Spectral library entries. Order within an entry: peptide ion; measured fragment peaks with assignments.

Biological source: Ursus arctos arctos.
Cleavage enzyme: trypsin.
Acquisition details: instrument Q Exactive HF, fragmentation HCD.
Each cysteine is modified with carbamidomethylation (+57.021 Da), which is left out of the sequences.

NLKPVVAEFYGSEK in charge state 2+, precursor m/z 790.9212
1353.707, 0.047 = y12;
1298.543, 0.028;
1225.612, 0.933 = y11;
1207.605, 0.062 = y11-18;
1128.563, 0.062 = y10;
1079.499, 0.023;
1061.497, 0.030;
1029.492, 0.120 = y9;
930.422, 0.136 = y8;
859.387, 0.071 = y7;
841.367, 0.026 = y7-18;
806.407, 0.042;
778.413, 0.024;
730.343, 0.120 = y6;
677.357, 0.094 = y12(2+);
668.848, 0.035 = y12-17(2+);
643.347, 0.077 = int(PVVAEF);
613.308, 0.033 = y11(2+);
583.273, 0.112 = y5;
496.276, 0.063 = int(PVVAE);
420.210, 0.073 = y4;
367.237, 0.033 = int(PVVA);
339.202, 0.051 = b3-17;
302.209, 0.029;
296.198, 0.053 = int(PVV);
252.171, 0.127;
244.166, 0.035;
242.187, 0.051 = int(LK);
228.135, 0.146 = b2;
200.140, 0.499 = a2;
197.129, 0.051 = int(PV);
183.113, 0.082;
169.134, 0.042 = int(PV-28);
155.118, 0.045;
147.113, 0.042 = y1;
136.172, 0.026;
136.076, 0.039 = imm Y;
130.087, 0.029 = y1-17;
129.103, 1.000 = y1-18;
120.081, 0.053 = imm F
Conf.: very high, 99%